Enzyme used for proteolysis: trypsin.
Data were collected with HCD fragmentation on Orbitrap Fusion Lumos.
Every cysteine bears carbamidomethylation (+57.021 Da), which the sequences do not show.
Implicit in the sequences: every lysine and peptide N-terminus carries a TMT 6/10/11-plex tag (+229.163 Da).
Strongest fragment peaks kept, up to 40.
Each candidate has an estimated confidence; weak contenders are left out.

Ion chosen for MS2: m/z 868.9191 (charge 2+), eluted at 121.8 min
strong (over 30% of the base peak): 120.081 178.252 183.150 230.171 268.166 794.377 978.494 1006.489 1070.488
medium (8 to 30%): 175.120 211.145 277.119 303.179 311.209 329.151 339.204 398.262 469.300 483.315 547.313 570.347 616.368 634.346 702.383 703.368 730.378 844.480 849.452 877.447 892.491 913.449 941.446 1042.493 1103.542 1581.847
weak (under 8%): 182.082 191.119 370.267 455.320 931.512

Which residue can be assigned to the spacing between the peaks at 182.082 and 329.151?
The peaks are 147.069 apart, matching phenylalanine (F) with residue mass 147.068.

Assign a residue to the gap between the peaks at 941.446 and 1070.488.
The distance between the peaks is 129.042, which fits the residue mass of glutamate (E), 129.043.

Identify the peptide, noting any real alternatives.
M(ox)GLSCFEPLGAFY (99%)

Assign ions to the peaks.
imm(F) 120.081, b7-CH4SO 1006.489, b7 1070.488, internal-PLG 268.166, b5 794.377, cleaved tag 230.171, b6-CH4SO 877.447, b5-CH4SO 730.378, b3 547.313, b6 941.446, b4 634.346, internal-PLGA 339.204, y2 329.151, a7 1042.493, b3-CH4SO 483.315, b4-CH4SO 570.347, b8-CH4SO 1103.542, a6 913.449, y1 182.082